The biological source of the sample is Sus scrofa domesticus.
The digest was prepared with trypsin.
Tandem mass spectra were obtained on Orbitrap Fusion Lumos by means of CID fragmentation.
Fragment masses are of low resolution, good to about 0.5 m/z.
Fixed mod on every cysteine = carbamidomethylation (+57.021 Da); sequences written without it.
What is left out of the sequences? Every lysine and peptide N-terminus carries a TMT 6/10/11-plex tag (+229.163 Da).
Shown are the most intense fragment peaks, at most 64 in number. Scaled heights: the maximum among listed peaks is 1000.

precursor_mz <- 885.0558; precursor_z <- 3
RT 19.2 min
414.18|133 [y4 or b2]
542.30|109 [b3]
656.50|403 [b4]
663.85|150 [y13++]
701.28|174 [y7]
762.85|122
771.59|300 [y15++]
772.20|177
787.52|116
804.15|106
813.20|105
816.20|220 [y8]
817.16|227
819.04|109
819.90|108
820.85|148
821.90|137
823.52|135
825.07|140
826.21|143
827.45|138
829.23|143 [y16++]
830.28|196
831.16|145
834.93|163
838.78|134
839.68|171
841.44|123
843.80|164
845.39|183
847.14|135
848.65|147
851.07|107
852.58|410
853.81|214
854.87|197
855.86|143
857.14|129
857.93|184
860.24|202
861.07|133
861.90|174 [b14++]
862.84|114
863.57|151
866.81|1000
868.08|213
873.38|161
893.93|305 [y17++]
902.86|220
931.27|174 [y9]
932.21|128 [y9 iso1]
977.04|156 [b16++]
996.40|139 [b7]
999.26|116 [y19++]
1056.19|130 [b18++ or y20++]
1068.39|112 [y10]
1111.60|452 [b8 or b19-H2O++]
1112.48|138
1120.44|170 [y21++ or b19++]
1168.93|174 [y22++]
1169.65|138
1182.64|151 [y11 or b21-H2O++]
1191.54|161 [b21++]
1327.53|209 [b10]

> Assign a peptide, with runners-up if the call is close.
SPQNPNEDSESGNHDDSAEAAPR
Assignment confidence: 99%

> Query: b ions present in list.
b3, b4, b7, b10, b14, b16 and b21.

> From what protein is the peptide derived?
Fibronectin type III domain-containing protein 1 (FNDC1, A0A8W4FAI7), residues 1078 to 1100; the same sequence is also encoded elsewhere (other genes: 17).

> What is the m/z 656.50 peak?
That peak, m/z 656.50, is b4: the first 4 residues (SPQN), charge 1+.